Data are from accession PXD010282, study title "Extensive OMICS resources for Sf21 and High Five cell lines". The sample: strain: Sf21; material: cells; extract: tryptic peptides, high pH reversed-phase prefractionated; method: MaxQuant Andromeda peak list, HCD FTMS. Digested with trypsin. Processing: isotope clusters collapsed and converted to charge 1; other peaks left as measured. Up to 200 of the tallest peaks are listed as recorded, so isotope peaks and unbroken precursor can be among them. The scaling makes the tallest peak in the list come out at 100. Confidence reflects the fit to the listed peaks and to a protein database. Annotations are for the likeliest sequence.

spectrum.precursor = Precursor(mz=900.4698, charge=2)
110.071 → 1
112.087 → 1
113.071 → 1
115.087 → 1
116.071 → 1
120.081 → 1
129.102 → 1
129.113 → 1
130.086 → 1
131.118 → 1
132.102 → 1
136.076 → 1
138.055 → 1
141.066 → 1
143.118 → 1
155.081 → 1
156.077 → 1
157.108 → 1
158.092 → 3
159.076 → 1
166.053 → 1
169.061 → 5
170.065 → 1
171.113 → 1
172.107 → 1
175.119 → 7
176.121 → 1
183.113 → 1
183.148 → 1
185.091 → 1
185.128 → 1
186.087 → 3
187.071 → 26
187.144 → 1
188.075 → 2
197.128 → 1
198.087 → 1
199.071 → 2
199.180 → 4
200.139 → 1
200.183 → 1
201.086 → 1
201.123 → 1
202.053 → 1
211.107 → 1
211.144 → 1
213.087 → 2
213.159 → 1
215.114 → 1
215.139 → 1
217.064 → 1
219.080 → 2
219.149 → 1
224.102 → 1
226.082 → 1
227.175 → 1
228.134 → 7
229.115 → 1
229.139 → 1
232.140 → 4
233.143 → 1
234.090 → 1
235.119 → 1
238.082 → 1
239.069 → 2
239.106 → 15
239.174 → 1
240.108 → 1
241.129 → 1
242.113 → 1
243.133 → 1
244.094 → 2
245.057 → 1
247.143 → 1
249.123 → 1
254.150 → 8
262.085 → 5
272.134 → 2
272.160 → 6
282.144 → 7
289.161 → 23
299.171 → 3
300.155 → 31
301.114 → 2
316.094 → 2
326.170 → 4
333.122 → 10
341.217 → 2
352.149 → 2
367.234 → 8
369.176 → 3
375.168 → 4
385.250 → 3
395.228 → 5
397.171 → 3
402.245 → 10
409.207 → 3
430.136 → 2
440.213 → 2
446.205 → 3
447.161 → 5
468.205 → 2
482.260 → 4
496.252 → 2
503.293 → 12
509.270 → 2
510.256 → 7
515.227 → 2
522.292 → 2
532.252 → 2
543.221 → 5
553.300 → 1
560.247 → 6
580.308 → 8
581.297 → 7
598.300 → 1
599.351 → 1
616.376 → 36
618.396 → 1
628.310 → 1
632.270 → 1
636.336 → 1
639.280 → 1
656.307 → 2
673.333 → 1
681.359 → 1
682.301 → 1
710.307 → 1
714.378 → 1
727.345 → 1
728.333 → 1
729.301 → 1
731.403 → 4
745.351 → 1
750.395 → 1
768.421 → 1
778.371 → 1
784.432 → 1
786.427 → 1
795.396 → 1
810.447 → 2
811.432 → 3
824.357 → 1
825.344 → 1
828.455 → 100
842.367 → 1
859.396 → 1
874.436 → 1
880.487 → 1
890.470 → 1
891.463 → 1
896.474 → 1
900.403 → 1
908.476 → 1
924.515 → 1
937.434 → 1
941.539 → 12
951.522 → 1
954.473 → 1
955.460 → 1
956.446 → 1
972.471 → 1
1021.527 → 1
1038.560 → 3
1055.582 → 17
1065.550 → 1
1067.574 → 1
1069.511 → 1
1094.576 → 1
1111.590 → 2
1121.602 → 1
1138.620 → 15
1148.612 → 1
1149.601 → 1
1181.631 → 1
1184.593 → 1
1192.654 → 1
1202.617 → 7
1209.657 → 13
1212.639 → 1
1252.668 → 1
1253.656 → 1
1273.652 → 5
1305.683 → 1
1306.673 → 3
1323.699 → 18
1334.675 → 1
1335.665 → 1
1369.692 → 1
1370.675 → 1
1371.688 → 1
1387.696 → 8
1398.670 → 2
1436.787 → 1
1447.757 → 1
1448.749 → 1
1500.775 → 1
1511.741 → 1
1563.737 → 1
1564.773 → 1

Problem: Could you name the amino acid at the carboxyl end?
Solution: It is arginine (R).

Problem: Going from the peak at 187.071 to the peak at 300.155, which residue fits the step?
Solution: Peak-to-peak difference 113.084; matches leucine or isoleucine (L/I), residue mass 113.084.

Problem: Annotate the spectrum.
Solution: 175.119 y1 +R, 232.140 y2 +G, 289.161 y3 +G, 402.245 y4 +I, 503.293 y5 +T, 616.376 y6 +L, 731.403 y7 +D, 828.455 y8 +P, 941.539 y9 +I, 1055.582 y10 +N, 1202.617 y11 +M(ox), 1273.652 y12 +A, 1387.696 y13 +N, 1500.775 y14 +I, 187.071 b2 +EG, 300.155 b3 +L, 745.351 b7, 859.396 b8 +N, 972.471 b9 +I, 157.108 y1-H2O, 158.092 y1-NH3, 215.114 y2-NH3, 272.134 y3-NH3, 599.351 y6-NH3, 714.378 y7-NH3, 810.447 y8-H2O, 811.432 y8-NH3, 924.515 y9-NH3, 1038.560 y10-NH3, 1138.620 y11-CH4SO, 1209.657 y12-CH4SO, 1323.699 y13-CH4SO, 1369.692 y13-H2O, 1370.675 y13-NH3, 1436.787 y14-CH4SO, 169.061 b2-H2O, 282.144 b3-H2O, 395.228 b4-H2O, 509.270 b5-H2O, 510.256 b5-NH3, 580.308 b6-H2O, 581.297 b6-NH3, 681.359 b7-CH4SO, 727.345 b7-H2O, 728.333 b7-NH3, 795.396 b8-CH4SO, 842.367 b8-NH3, 908.476 b9-CH4SO, 954.473 b9-H2O, 955.460 b9-NH3, 159.076 a2, 272.160 a3, 891.463 precursor-H2O^2+, 143.118 internal GL-CO, 171.113 internal GL, 183.148 internal IP-CO, 185.091 internal PD-CO, 186.087 internal NA, 187.144 internal LT-CO, 197.128 internal LT-H2O, 199.180 internal LI-CO, 200.139 internal IN-CO, 211.144 internal IP, 213.087 internal PD, 215.139 internal LT, 219.080 internal AM(ox), 227.175 internal LI, 228.134 internal IN, 234.090 internal M(ox)N-CO, 262.085 internal M(ox)N, 299.171 internal INA, 326.170 internal IPD, 333.122 internal NAM(ox), 341.217 internal LIN, 375.168 internal M(ox)NI, 440.213 internal NIPD, 446.205 internal INAM(ox), 447.161 internal NAM(ox)N, 112.087 imm R-NH3, 129.113 imm R, 170.065 b2-H2O 13C, 176.121 y1 13C, 188.075 b2 13C, 200.183 internal LI-CO 13C, 229.139 internal IN 13C, 233.143 y2 13C, 1371.688 y13-NH3 13C

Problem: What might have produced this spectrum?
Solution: EGLINAM(ox)NIPDLTIGGR
Match confidence: 99%

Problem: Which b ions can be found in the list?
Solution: b2, b3, b7, b8 and b9.

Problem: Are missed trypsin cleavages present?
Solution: There are none.